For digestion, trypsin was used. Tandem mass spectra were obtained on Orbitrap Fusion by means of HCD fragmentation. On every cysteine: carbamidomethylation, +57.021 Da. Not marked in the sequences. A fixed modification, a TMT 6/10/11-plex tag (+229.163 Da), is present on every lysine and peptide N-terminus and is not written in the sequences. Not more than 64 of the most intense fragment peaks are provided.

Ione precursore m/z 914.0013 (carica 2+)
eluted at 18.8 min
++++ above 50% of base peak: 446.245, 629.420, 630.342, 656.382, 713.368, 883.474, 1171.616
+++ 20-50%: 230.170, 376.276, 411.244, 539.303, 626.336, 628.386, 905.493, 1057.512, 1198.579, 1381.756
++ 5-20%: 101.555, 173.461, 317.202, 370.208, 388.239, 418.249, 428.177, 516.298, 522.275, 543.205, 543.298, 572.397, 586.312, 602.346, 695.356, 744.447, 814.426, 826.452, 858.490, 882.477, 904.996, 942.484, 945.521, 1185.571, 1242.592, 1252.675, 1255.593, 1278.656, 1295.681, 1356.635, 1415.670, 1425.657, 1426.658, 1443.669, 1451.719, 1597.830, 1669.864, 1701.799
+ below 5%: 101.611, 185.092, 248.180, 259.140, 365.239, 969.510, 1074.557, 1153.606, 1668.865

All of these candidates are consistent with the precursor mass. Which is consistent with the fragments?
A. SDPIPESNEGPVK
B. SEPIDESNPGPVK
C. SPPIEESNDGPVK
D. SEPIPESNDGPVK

The answer is D. The matched b and y ions number 7 for A, 13 for B, 13 for C and 19 for D.

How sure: 99%
Assignments: intact tag (230.170) | b1+ (317.202) | y1+ (376.276) | a2+ (418.249) | int. PESN (428.177) | b2+ (446.245) | int. PESND (543.205) | b3+ (543.298) | y3+ (572.397) | y9++ (586.312) | a4+ (628.386) | y4+ (629.420) | b4+ (656.382) | y5+ (744.447) | y6+ (858.490) | b6+ (882.477) | parent-H2O++ (904.996) | parent-NH3++ (905.493) | y7+ (945.521) | b7+ (969.510) | y8+ (1074.557) | y9-H2O+ (1153.606) | y9+ (1171.616) | b9+ (1198.579) | b10+ (1255.593) | y11+ (1381.756) | b12+ (1451.719)